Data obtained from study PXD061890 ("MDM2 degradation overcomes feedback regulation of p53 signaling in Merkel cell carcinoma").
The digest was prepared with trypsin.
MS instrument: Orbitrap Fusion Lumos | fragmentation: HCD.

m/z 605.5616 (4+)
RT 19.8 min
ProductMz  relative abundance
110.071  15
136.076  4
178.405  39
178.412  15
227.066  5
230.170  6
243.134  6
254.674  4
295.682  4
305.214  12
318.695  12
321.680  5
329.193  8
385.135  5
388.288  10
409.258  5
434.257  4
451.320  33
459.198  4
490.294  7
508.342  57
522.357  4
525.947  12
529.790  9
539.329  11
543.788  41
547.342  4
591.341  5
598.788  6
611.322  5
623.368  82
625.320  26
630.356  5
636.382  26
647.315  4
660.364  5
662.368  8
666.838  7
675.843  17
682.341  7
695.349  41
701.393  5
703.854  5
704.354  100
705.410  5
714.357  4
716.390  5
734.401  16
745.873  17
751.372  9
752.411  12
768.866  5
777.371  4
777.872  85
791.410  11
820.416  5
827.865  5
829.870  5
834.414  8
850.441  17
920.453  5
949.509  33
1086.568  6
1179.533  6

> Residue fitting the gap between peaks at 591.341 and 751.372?
Taking the difference yields 160.031, in agreement with cysteine (C) with carbamidomethylation, residue mass 160.031.

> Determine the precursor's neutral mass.
Subtract 1.00728 from the m/z and multiply the result by 4: 2418.217 Da.

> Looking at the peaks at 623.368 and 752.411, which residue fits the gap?
For a gap of 129.043, the match is glutamate (E), with residue mass 129.043.

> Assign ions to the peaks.
451.320 y1 +K[TMTpro], 508.342 y2 +G, 254.674 y2++, 623.368 y3 +D, 752.411 y4 +E, 490.294 b2 +[TMTpro]-GQ, 591.341 b3 +T, 751.372 b4 +C[Carbamidomethyl], 850.441 b5 +V, 949.509 b6 +V, 1086.568 b7 +H, 543.788 b7++, 625.320 b8++ +Y, 675.843 b9++ +T, 704.354 b10++ +G, 777.872 b11++ +M[Oxidation], 834.414 b12++ +L, 734.401 y4-H2O, 666.838 b9-H2O++, 695.349 b10-H2O++, 768.866 b11-H2O++, 243.134 LE internal, 459.198 HYTG internal, 110.071 immonium H, 136.076 immonium Y, 305.214 intact tag

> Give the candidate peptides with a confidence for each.
  [TMTpro]-GQTC[Carbamidomethyl]VVHYTGM[Oxidation]LEDGK[TMTpro] (confident, 99%)

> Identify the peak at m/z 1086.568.
Identity of m/z 1086.568: b7 - the first 7 residues (GQTCVVH), charge 1+.

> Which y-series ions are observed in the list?
y1, y2, y3 and y4.